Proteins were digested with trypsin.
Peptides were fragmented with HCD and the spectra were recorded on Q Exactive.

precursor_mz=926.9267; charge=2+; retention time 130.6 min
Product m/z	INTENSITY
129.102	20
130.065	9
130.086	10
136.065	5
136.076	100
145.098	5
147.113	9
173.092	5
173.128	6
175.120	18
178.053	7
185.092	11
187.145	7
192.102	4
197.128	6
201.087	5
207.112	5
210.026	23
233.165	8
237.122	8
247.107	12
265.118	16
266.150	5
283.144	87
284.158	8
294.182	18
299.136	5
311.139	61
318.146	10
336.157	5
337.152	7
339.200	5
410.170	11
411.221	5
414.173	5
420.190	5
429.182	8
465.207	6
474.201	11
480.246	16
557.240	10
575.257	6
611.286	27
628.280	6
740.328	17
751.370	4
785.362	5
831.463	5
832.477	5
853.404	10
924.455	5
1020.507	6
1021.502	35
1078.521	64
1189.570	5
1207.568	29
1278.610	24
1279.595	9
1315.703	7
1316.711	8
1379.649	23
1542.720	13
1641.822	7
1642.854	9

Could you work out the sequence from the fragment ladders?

In neutral form, the 2+ precursor at m/z 926.9267 has a mass of 1851.839 Da.

y series, read from the C-terminus, beginning at water plus a proton (19.018):
y1 147.113: +128.095 = K
y2 294.182: +147.069 = F
y 480.246: +186.064 = a gap (could be W, or A + D, or E + G, in either order)
y 611.286: +131.040 = M
y 740.328: +129.042 = E
y 853.404: +113.076 = L/I
y 924.455: +71.051 = A
y 1021.502: +97.047 = P
y 1078.521: +57.019 = G
y 1207.568: +129.047 = E
y 1278.610: +71.042 = A
y 1379.649: +101.039 = T
y 1542.720: +163.071 = Y
From: last y ion; to: whole peptide (MH+); difference: 310.13 = a gap (could be F + Y, in either order)

Beginning at a proton (1.007), read the b ions from the N-terminus:
b2 311.139: +310.132 = a gap (could be F + Y, in either order)
b3 474.201: +163.062 = Y
b4 575.257: +101.056 = T

These singly charged ions give only part of the sequence: [gap 310.132]YTAEGPALEM[gap 186.064]FK. Each L may be isoleucine.

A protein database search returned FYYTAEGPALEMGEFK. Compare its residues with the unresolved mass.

FY weighs 310.132, for the gap of 310.132.
GE weighs 186.064, for the gap of 186.064.
The peptide's calculated mass is 1851.839 Da.

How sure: 0.99
Fragment annotation: 147.113 (y1); 294.182 (y2); 480.246 (y4); 611.286 (y5); 740.328 (y6); 853.404 (y7); 924.455 (y8); 1021.502 (y9); 1078.521 (y10); 1207.568 (y11); 1278.610 (y12); 1379.649 (y13); 1542.720 (y14); 311.139 (b2); 474.201 (b3); 575.257 (b4); 129.102 (y1-H2O); 130.086 (y1-NH3); 1189.570 (y11-H2O); 557.240 (b4-H2O); 628.280 (b5-H2O); 283.144 (a2); 145.098 (int(TA-CO)); 173.092 (int(TA)); 201.087 (int(AE)); 237.122 (int(YT-CO)); 247.107 (int(YT-H2O)); 265.118 (int(YT)); 318.146 (int(YTA-H2O)); 336.157 (int(YTA)); 339.200 (int(GPAL)); 411.221 (int(PALE)); 136.076 (immonium Y)